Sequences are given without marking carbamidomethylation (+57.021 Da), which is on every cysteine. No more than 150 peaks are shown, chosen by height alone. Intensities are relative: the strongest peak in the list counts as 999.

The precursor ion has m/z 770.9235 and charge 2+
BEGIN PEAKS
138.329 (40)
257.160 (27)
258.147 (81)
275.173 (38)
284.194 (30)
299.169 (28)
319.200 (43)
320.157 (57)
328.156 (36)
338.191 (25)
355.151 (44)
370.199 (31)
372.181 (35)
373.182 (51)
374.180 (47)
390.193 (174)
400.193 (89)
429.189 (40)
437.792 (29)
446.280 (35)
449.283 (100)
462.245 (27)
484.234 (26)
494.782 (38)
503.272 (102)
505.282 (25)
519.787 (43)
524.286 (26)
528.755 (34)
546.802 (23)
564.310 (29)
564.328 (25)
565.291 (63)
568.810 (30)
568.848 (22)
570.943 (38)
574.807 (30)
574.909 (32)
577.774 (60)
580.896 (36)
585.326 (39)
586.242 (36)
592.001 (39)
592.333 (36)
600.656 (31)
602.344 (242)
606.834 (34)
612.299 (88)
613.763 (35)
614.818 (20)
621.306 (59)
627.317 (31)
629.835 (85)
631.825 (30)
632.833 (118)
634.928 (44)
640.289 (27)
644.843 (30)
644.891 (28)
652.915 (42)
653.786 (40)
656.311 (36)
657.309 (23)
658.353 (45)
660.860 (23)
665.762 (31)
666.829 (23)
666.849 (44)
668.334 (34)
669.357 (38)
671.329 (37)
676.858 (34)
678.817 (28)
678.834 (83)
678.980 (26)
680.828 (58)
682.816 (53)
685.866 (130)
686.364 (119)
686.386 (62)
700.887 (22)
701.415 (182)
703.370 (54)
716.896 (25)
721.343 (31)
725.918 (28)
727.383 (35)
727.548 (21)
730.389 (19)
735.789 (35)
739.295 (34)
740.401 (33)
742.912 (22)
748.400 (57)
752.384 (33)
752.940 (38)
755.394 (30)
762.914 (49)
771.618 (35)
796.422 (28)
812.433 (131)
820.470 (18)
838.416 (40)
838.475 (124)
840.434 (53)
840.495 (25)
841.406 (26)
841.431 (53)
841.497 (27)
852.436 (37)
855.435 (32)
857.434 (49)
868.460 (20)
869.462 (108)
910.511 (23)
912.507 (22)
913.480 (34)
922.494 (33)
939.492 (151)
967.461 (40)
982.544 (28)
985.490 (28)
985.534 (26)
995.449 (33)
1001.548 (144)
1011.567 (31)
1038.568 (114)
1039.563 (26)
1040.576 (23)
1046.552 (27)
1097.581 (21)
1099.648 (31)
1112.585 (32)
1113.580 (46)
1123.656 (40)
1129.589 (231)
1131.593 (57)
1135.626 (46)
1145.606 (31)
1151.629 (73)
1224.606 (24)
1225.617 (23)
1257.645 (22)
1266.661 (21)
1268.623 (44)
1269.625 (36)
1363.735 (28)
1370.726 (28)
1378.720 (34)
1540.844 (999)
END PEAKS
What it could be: {"GLLQQYHVVLDQK": 0.99}
Mods: none; Explained intensity: 48%; Bonds covered: 10 of 12; Source protein: Beta-glucuronidase (GUSB, A3KMY8); Taxon: Bos taurus; Residues the ladder does not order: G1-L2, Q12-K13
Fragment ions: 1540.844 is prec, 602.344 is y5, 1129.589 is y9, 701.415 is y6, 390.193 is y3, 939.492 is b8, 1001.548 is y8, 812.433 is a7, 685.866 is y11++, 838.475 is y7, 686.364 is y11++ isotope, 1038.568 is b9, 503.272 is y4, 449.283 is internal-HVVL, 400.193 is internal-YHV, 258.147 is y2-NH3, 1151.629 is b10, 565.291 is y9++, 703.370 is b6, 841.431 is b7 isotope, 840.434 is b7, 519.787 is b9++, 1123.656 is a10, 585.326 is y5-NH3, 275.173 is y2, 372.181 is y3-H2O, 676.858 is y11-H2O++, 1112.585 is y9-NH3, 284.194 is b3, 1370.726 is y11, 257.160 is y2-H2O, 1039.563 is b9 isotope, 1257.645 is y10, 1266.661 is b11, 820.470 is y7-H2O

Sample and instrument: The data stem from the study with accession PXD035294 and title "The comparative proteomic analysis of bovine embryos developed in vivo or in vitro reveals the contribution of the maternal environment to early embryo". The sample was sourced from Bos taurus. The study compares the proteome of bovine embryos developed in vivo (recovered from superovulated, inseminated donors) with embryos produced in vitro, to assess the maternal contribution to early development. Pools of 4 grade-1 embryos at five stages (4-6 cell, 8-12 cell, morula, compact morula, blastocyst) were analysed by label-free quantitative nanoLC-MS/MS, with 3-4 pools per origin and stage. Proteins were subjected to digestion with trypsin. Spectrometer: timsTOF.